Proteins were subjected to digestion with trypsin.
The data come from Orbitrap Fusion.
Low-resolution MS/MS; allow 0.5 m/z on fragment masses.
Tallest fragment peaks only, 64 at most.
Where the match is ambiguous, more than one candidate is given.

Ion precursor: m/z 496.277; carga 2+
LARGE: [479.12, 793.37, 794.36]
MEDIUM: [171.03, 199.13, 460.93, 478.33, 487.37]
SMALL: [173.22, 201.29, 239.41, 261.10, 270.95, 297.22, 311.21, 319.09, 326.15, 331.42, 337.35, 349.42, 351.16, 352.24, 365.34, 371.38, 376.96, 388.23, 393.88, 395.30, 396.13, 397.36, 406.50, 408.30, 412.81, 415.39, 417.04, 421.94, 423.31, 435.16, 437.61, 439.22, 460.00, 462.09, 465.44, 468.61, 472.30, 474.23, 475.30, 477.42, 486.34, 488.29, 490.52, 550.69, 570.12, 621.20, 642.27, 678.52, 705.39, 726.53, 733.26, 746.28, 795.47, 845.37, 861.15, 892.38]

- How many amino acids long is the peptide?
  Residues: 9.

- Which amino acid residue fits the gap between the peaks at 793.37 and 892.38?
  The residue matching the gap of 99.01 is valine (V), residue mass 99.07.

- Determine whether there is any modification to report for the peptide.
  No modification to report.

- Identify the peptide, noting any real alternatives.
  VVDGFDVLK (0.98)

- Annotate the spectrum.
  474.23 is y4 | 793.37 is y7 | 892.38 is y8 | 199.13 is b2 | 845.37 is b8 | 171.03 is a2 | 487.37 is precursor-H2O(2+) | 475.30 is y4 13C | 794.36 is y7 13C

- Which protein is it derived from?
  PPIase cyclophilin-type domain-containing protein (KP509_18G069500, A0A8T2SS74), residues 280 to 288.

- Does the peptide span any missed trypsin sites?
  Zero missed sites.